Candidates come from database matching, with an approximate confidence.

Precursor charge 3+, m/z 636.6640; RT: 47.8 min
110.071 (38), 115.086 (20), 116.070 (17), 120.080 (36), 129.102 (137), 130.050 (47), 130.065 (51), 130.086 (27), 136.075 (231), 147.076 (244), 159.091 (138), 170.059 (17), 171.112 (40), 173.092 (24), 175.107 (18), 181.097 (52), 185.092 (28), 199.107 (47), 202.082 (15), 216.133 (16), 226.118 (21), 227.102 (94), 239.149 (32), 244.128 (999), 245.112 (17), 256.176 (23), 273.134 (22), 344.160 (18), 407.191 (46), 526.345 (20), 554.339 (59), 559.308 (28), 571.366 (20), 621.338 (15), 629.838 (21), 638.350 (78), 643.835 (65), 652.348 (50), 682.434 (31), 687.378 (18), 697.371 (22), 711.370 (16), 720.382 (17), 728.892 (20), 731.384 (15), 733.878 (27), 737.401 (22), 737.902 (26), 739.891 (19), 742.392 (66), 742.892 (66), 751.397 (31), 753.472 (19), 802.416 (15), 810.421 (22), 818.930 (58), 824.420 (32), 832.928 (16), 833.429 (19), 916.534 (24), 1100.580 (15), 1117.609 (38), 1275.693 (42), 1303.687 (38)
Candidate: VRQGLKAYSNWPTYPQ
Match probability: 99%
PTMs: none
Formula: C88H130N24O24
Theoretical neutral mass: 1906.9690 Da
Mass error: +0.6 ppm
Backbone bonds with an ion: 10 of 15
Source protein: Glutaredoxin-3 (GLRX3, O76003)
Location: 289-304
Neutral mass: 1906.970 Da
Residues whose order the peaks leave open: V1-R2, Q3-L5, S9-N10, P12-T13
Peak assignments:
120.080  b2-NH3++
130.050  y1-NH3
136.075  imm Y
147.076  y1
159.091  imm W
171.112  internal GL
181.097  internal PT-H2O
199.107  internal PT
202.082  internal SN
226.118  y2-H2O
227.102  y2-NH3
239.149  b2-NH3
244.128  y2
256.176  b2
407.191  y3
526.345  a5
554.339  b5
559.308  b10++
643.835  b11-NH3++
652.348  b11++
682.434  b6
742.392  b13-H2O++
742.892  b13-H2O++ isotope
751.397  b13++
753.472  b7
824.420  b14-NH3++
832.928  b14++
833.429  b14++ isotope
916.534  b8
1100.580  b10-NH3
1117.609  b10
1275.693  a11
1303.687  b11

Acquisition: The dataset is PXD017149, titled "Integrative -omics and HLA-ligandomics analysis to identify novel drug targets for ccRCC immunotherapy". This sample is of Homo sapiens origin. Conditions of this sample: material: tumor tissue; clinical group: clear cell renal cell carcinoma; extract: HLA class II peptides (Tü39 and L243 immunoprecipitation). No enzymatic digestion preceded the measurement of these peptides. These are HCD spectra acquired on LTQ Orbitrap.